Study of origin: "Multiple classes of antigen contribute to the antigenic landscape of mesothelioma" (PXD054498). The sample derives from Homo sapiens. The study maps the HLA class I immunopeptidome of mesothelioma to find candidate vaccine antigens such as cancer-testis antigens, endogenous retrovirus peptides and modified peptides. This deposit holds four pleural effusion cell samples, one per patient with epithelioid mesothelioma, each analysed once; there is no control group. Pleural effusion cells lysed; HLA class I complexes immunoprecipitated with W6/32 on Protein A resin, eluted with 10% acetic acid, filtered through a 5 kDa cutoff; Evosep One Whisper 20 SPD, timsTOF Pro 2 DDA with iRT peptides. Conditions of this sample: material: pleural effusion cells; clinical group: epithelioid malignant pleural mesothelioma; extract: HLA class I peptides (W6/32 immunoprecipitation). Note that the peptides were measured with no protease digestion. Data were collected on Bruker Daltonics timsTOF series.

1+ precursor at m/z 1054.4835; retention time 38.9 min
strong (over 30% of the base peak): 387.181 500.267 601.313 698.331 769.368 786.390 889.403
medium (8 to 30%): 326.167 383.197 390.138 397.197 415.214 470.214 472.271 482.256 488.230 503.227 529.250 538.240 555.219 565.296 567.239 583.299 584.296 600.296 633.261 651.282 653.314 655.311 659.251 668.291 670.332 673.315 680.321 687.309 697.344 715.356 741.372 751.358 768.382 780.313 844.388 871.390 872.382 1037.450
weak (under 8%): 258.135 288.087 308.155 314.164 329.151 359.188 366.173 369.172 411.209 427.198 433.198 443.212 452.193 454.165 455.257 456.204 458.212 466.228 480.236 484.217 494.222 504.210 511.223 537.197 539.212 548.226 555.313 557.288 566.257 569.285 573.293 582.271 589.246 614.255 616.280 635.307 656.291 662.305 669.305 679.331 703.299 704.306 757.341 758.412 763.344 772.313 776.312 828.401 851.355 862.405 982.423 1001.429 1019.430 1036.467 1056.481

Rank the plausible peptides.
SVAEITNACF (prob. 99%)

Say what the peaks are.
m/z 454.165: y4
m/z 555.219: y5
m/z 668.291: y6
m/z 258.135: b3
m/z 387.181: b4
m/z 500.267: b5
m/z 601.313: b6
m/z 715.356: b7
m/z 786.390: b8
m/z 889.403: b9
m/z 537.197: y5-H2O
m/z 651.282: y6-NH3
m/z 780.313: y7-NH3
m/z 851.355: y8-NH3
m/z 482.256: b5-H2O
m/z 583.299: b6-H2O
m/z 697.344: b7-H2O
m/z 698.331: b7-NH3
m/z 768.382: b8-H2O
m/z 769.368: b8-NH3
m/z 871.390: b9-H2O
m/z 872.382: b9-NH3
m/z 359.188: a4
m/z 472.271: a5
m/z 1036.467: precursor-H2O
m/z 1037.450: precursor-NH3
m/z 314.164: internal AEI
m/z 390.138: internal TNAC
m/z 415.214: internal AEIT
m/z 669.305: y6 M+1

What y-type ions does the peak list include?
y4, y5 and y6.

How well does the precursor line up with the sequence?
The calculated value is m/z 1054.4874, and the resulting error is -3.7 ppm.

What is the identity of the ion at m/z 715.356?
The peak at m/z 715.356 comes from b7, that is, the first 7 residues (SVAEITN), charge 1+.